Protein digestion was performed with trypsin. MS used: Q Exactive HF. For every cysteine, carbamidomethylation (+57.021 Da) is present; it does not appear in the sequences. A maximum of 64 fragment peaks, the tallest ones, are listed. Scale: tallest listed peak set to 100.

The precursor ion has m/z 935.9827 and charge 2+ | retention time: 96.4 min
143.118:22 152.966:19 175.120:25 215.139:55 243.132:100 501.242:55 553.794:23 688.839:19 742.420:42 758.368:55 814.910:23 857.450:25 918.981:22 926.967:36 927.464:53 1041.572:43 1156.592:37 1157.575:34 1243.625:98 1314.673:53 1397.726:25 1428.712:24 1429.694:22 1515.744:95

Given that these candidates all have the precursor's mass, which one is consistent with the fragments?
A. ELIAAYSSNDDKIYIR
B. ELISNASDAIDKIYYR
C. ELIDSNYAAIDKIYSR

The answer is B. Matched b and y ions: 5 for A, 13 for B and 5 for C.

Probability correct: 99%
Annotation: y1 = 175.120 | y3 = 501.242 | y5 = 742.420 | y6 = 857.450 | y8 = 1041.572 | y9 = 1156.592 | y10 = 1243.625 | y11 = 1314.673 | y12 = 1428.712 | y13 = 1515.744 | y13 2+ = 758.368 | y14 2+ = 814.910 | b2 = 243.132 | a2 = 215.139 | p-H2O 2+ = 926.967 | p-NH3 2+ = 927.464